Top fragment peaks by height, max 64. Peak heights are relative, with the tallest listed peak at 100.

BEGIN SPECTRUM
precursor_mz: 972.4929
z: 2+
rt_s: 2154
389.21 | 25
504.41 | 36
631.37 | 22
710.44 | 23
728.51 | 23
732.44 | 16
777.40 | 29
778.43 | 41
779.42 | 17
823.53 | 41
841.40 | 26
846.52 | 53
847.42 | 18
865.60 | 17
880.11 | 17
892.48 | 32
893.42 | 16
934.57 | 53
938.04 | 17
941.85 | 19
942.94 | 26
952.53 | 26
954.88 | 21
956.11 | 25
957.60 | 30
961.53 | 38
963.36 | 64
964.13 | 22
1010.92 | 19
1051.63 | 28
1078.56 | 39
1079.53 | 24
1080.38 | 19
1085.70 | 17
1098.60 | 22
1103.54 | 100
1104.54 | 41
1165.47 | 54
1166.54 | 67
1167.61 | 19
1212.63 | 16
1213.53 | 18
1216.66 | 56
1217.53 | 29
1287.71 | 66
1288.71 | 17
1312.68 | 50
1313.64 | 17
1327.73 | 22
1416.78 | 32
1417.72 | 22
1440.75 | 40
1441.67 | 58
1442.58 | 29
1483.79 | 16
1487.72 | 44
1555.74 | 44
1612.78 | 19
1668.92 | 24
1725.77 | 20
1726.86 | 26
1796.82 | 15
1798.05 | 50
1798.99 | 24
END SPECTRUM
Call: LETIAEALEQNDLDLEK, very strong
Calculated monoisotopic mass: 1942.9735 Da; Precursor mass error: -1.2 ppm; Backbone bonds with an ion: 12 of 16; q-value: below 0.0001; From protein: Exodeoxyribonuclease 7 small subunit (xseB, A0A1H0LVB9)
Explained peaks: y3 at 389.21; y4 at 504.41; y6 at 732.44; y7 at 846.52; y9 at 1103.54; y10 at 1216.66; y11 at 1287.71; y12 at 1416.78; y13 at 1487.72; b7 at 728.51; b8 at 841.40; b10 at 1098.60; b11 at 1212.63; b12 at 1327.73; b13 at 1440.75; b14 at 1555.74; b15 at 1668.92; b16 at 1798.05; b7-18 at 710.44; b8-18 at 823.53; b9-18 at 952.53; parent-18(2+) at 963.36; y7 M+1 at 847.42; y9 M+1 at 1104.54; y10 M+1 at 1217.53; y11 M+1 at 1288.71; y12 M+1 at 1417.72; b16 M+1 at 1798.99

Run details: Organism: Eubacterium limosum. Experimental condition: strain: ATCC 8486; material: cells; medium: defined medium with 50 mM proline betaine; treatment: growth substrate proline betaine. The protease used was trypsin. Instrument = Orbitrap Fusion. Fragments were measured at unit resolution, so match them within 0.5 m/z.